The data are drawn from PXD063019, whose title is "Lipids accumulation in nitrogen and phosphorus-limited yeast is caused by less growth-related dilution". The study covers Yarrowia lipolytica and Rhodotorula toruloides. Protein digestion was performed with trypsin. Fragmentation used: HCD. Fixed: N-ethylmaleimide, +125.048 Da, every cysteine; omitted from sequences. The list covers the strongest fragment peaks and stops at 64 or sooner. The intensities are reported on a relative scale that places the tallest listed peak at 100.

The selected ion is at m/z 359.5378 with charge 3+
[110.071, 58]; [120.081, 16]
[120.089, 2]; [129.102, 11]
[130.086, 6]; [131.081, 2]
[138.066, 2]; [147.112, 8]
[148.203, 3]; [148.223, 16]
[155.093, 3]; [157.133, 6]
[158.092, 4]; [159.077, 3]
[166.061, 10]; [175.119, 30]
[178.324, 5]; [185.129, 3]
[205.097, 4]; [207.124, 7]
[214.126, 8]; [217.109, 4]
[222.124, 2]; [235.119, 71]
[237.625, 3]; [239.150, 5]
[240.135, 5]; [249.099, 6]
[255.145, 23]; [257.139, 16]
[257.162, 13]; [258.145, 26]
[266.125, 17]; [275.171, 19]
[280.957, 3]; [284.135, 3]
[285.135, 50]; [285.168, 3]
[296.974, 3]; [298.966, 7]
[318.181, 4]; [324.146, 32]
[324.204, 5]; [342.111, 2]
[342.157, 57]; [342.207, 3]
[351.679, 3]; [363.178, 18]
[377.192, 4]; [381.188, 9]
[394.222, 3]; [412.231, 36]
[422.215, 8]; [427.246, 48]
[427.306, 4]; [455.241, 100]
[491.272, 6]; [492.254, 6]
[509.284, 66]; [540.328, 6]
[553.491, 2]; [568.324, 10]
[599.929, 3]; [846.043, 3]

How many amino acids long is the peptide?
Number of residues: 9.

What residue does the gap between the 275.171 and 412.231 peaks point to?
With a residue mass of 137.059, histidine (H) matches the gap of 137.060.

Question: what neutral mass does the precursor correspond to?
Applying (m/z − 1.00728) × 3 yields 1075.592 Da.

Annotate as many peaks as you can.
147.112 -> y1 +K | 275.171 -> y2 +Q | 412.231 -> y3 +H | 509.284 -> y4 +P | 255.145 -> y4²⁺ | 285.135 -> b2 +HF | 342.157 -> b3 +G | 455.241 -> b4 +I | 568.324 -> b5 +I | 129.102 -> y1-H2O | 130.086 -> y1-NH3 | 257.162 -> y2-H2O | 258.145 -> y2-NH3 | 394.222 -> y3-H2O | 491.272 -> y4-H2O | 492.254 -> y4-NH3 | 324.146 -> b3-H2O | 257.139 -> a2 | 427.246 -> a4 | 540.328 -> a5 | 205.097 -> internal FG | 207.124 -> internal PH-CO | 235.119 -> internal PH | 266.125 -> internal HQ | 318.181 -> internal FGI | 363.178 -> internal PHQ | 110.071 -> immonium H | 120.081 -> immonium F

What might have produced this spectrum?
HFGIIPHQK, probability 99%